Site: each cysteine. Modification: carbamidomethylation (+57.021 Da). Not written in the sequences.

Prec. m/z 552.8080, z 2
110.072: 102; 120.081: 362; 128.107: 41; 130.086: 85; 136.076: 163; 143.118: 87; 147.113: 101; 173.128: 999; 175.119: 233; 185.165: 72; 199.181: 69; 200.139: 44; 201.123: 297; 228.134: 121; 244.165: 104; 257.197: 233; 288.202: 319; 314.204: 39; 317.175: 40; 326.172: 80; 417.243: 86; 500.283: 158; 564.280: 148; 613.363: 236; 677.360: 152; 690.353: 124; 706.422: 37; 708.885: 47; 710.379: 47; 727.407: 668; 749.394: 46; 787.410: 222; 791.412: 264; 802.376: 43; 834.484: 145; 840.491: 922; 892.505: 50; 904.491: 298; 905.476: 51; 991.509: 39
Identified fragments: 173.128 a2, 175.119 y1, 200.139 int. LN-CO, 201.123 b2, 228.134 int. LN, 288.202 y2, 314.204 b3, 417.243 y3, 500.283 y8-H2O++, 564.280 y4, 613.363 y5-CH4SO, 677.360 y5, 727.407 y6-CH4SO, 791.412 y6, 840.491 y7-CH4SO, 904.491 y7
Possible peptides: {"SILNIM[Oxidation]ELR": 0.99}
Molecular formula: C47H85N13O15S; Error: +0.5 ppm; Cleavages seen: 7 of 8; Measured neutral mass: 1103.601 Da

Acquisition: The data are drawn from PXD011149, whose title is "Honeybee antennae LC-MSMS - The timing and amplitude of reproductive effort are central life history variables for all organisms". Species sampled: Apis mellifera. Digestion enzyme: trypsin. Mass spectrometer: Q Exactive.